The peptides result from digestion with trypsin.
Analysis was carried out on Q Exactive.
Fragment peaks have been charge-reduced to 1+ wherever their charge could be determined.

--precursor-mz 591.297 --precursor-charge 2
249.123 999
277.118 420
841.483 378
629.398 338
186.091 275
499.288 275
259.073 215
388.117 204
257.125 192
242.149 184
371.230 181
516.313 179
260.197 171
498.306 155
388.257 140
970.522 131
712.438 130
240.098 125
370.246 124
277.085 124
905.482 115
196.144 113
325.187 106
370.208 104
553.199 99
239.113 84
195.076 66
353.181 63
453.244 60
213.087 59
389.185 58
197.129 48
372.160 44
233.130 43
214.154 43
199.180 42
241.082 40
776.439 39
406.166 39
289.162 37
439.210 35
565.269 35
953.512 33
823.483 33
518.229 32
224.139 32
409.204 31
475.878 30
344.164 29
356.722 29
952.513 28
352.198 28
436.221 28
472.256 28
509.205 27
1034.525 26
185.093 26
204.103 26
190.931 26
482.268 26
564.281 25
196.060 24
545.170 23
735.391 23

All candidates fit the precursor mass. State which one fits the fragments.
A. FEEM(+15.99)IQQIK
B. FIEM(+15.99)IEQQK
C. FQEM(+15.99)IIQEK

Final answer: A, FEEM(+15.99)IQQIK. Matches among the b and y ions: 11 for A, 1 for B and 1 for C.

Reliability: 0.99
Fragment matches: y2 +IK = 260.197 | y3 +Q = 388.257 | y4 +Q = 516.313 | y5 +I = 629.398 | y6 +M(+15.99) = 776.439 | y7 +E = 905.482 | y7++ = 453.244 | y8 +E = 1034.525 | b2 +FE = 277.118 | b3 +E = 406.166 | b4 +M(+15.99) = 553.199 | y3-H2O = 370.246 | y3-NH3 = 371.230 | y4-H2O = 498.306 | y4-NH3 = 499.288 | y6-CH4SO = 712.438 | y7-CH4SO = 841.483 | y8-CH4SO = 970.522 | a2 = 249.123 | internal-IQ-CO = 214.154 | internal-IQ = 242.149 | internal-QQ = 257.125 | internal-EM(+15.99)-H2O = 259.073 | internal-EM(+15.99) = 277.085 | internal-IQQ = 370.208 | internal-M(+15.99)IQ = 389.185 | internal-EM(+15.99)IQ = 518.229